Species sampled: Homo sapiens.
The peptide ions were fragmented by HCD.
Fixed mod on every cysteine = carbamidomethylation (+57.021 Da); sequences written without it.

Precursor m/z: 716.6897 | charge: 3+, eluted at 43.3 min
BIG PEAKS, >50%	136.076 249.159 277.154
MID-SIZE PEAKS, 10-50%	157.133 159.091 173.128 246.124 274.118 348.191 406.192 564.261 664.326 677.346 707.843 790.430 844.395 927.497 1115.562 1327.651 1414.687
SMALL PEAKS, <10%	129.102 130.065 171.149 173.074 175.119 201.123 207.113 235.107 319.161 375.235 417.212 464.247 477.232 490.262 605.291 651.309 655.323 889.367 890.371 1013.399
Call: IYAISWSPDSTHLLSASGDK, probability 99%
Formula: C96H146N24O32; Monoisotopic mass: 2147.0535 Da; Error: -2.9 ppm; Intensity explained: 84%; Bond coverage: 13 of 19; Source protein: WD repeat-containing protein 1 (WDR1, O75083); Residues: 237-256; Species: Homo sapiens; Observed mass: 2147.047 Da
Ions assigned: y3 at 319.161; y4 at 406.192; y5 at 477.232; y6 at 564.261; y7 at 677.346; y8 at 790.430; y9²⁺ at 464.247; y11 at 1115.562; y13 at 1327.651; y13²⁺ at 664.326; y14 at 1414.687; y14²⁺ at 707.843; y16²⁺ at 844.395; b2 at 277.154; b3 at 348.191; y1-H2O at 129.102; y6-NH3²⁺ at 274.118; y13-H2O²⁺ at 655.323; a2 at 249.159; internal IS-CO at 173.128; internal IS at 201.123; internal YA-CO at 207.113; internal YA at 235.107; internal PDSTHL at 651.309; immonium Y at 136.076; immonium W at 159.091